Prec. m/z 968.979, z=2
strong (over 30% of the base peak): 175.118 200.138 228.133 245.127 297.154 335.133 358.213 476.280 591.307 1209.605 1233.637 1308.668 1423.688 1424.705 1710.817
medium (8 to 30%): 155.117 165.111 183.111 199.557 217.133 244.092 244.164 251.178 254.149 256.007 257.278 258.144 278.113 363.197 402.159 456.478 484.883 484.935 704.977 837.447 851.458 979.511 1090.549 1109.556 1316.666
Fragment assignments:
  175.118 y1
  363.197 y3
  476.280 y4
  591.307 y5
  851.458 y7
  979.511 y8
  1209.605 y10
  1308.668 y11
  1423.688 y12
  228.133 b2
  1090.549 y9-H2O
  297.154 b3-H2O
  200.138 a2
  244.092 internal-QD
  402.159 internal-SAQD
Proposed sequence: NISAQDVTEQFIDLTSR 0.99
Formula: C82H133N23O31
Intensity explained: 49%
Bond coverage: 10 of 16
Taxon: Flavobacterium johnsoniae
Residues the ladder does not order: N1-I2, S3-Q5, T8-E9, F11-I12, T15-S16

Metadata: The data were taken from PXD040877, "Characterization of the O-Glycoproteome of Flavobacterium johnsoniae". The sample comes from Flavobacterium johnsoniae UW101. Experimental condition: strain: UW101; material: soluble fraction; extract: SDS-PAGE gel bands, trypsin digest. The digesting enzyme was trypsin. Instrument of acquisition: Orbitrap Fusion Lumos.